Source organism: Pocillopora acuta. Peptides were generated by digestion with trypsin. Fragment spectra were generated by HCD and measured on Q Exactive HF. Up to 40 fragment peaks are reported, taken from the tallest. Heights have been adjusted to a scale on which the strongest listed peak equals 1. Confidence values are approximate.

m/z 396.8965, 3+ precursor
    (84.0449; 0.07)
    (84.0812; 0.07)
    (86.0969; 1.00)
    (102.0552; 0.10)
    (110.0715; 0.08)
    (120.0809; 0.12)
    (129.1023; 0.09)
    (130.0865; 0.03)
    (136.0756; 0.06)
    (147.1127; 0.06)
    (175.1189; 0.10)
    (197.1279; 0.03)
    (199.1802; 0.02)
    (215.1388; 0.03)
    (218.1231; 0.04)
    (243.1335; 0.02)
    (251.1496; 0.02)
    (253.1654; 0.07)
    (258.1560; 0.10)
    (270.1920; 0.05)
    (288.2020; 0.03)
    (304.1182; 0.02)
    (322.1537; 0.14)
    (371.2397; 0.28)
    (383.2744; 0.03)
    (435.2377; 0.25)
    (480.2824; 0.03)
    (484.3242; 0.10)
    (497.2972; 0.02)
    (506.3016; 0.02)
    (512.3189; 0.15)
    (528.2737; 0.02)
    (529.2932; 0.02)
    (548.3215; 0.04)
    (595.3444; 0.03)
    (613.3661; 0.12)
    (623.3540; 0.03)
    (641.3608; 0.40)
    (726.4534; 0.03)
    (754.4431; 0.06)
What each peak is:
175.12 y1 +R
322.15 y2 +M(ox)
435.24 y3 +I
218.12 y3(2+)
548.32 y4 +I
270.19 b2 +IR
383.27 b3 +L
512.32 b4 +E
641.36 b5 +E
754.44 b6 +I
258.16 y2-CH4SO
371.24 y3-CH4SO
529.29 y8-H2O(2+)
253.17 b2-NH3
623.35 b5-H2O
484.32 a4
613.37 a5
726.45 a6
215.14 internal LE-CO
243.13 internal LE
528.27 internal RLEE
84.04 imm E-H2O
86.10 imm L/I
102.06 imm E
Call: IRLEEIIM(ox)R
Estimated probability: 99%
Modified residues: oxidation on M8
Molecular formula: C51H93N15O15S
Calculated monoisotopic mass: 1187.6696 Da
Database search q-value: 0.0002
Observed mass: 1187.668 Da
Order not fixed by the main ion series: I1-R2